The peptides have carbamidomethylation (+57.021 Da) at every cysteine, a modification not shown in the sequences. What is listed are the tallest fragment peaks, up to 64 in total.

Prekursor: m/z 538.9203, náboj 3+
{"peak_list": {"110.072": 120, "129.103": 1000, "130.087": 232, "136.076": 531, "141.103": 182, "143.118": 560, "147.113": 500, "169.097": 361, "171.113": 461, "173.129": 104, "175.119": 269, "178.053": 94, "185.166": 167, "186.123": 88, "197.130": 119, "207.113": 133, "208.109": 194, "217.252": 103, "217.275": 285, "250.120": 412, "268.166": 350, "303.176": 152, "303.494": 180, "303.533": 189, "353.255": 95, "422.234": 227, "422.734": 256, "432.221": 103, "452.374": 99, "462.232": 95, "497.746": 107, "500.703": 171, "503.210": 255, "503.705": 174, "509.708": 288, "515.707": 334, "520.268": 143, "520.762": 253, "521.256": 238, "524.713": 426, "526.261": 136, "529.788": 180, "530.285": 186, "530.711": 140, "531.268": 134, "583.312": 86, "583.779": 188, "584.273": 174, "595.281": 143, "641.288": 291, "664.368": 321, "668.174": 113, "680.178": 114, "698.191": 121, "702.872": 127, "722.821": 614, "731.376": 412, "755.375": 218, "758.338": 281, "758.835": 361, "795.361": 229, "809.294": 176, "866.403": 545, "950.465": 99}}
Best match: VAYDN[Deamidated]GKAEAYEQR
Certainty: 99%
PTMs: deamidation on N5
Intensity explained: 32%
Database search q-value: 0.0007
Protein match: Transglutaminase-like domain-containing protein (KB449_04705, A0ABT6TEH1)
Location: 266-279
Neutral mass: 1613.739 Da
Stretches of unproven order: E9-A10
Annotated peaks: 136.076 imm. Y, 143.118 a2, 171.113 b2, 175.119 y1, 303.176 y2, 432.221 y3, 497.746 y8²⁺, 526.261 y9²⁺, 583.779 y10²⁺, 595.281 y4, 641.288 y11²⁺, 722.821 y12²⁺, 758.338 y13²⁺, 758.835 y13²⁺ M+1, 795.361 y6, 866.403 y7

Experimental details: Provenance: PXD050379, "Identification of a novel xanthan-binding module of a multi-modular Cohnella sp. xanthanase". The sample was prepared from Cohnella sp. Experimental condition: strain: 56 VKM B-36720; genome: JAZDQE000000000; material: culture supernatant (secretome); extract: in-gel tryptic digest. enzyme=trypsin. The mass spectrometer used was Q Exactive HF, with HCD as the fragmentation method.